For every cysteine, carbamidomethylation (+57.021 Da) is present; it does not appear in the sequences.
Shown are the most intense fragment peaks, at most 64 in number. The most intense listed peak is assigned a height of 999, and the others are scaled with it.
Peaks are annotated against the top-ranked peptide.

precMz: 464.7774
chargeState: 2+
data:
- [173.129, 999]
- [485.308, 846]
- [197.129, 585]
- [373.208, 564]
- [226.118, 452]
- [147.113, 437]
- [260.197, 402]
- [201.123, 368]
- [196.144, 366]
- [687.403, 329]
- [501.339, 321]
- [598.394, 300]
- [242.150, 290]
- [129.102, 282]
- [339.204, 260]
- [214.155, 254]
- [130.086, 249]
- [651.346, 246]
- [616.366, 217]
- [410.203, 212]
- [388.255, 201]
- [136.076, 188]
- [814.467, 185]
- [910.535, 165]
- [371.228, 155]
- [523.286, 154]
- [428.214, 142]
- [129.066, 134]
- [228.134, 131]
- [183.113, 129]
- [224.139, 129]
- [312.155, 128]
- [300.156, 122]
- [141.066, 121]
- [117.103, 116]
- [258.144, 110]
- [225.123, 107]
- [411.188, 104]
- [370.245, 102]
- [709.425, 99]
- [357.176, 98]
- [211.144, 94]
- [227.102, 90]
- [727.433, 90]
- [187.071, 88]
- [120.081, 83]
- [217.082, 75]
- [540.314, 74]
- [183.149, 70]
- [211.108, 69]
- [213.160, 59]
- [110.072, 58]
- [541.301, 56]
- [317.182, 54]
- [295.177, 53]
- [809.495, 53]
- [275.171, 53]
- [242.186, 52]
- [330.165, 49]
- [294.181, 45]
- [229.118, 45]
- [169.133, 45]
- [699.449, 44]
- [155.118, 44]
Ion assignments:
y(1)	147.113
y(2)	260.197
y(3)	388.255
y(4)	501.339
y(5)	616.366
y(6)	687.403
b(2)	242.150
b(4)	428.214
b(5)	541.301
y(1)-H2O	129.102
y(1)-NH3	130.086
y(2)-H2O	242.186
y(3)-H2O	370.245
y(3)-NH3	371.228
b(2)-H2O	224.139
b(2)-NH3	225.123
b(3)-H2O	295.177
b(4)-H2O	410.203
b(4)-NH3	411.188
b(5)-H2O	523.286
b(6)-H2O	651.346
a(2)	214.155
int. LAD	300.156
int. DLQ	357.176
Interpretation: QLADLQIK
Certainty: firm
Precursor error: +1.4 ppm | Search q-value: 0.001 | Measured neutral mass: 927.540 Da | Residues whose order the peaks leave open: Q1-L2

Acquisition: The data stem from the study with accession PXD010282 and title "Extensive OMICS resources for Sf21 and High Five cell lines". The study's record names Spodoptera frugiperda and Trichoplusia ni. The sample: strain: Sf21; material: cells; extract: tryptic peptides, high pH reversed-phase prefractionated; method: MaxQuant Andromeda peak list, HCD FTMS. Protease: trypsin. Peaks come from MaxQuant's processed lists, in which most multiply charged fragments are given as 1+.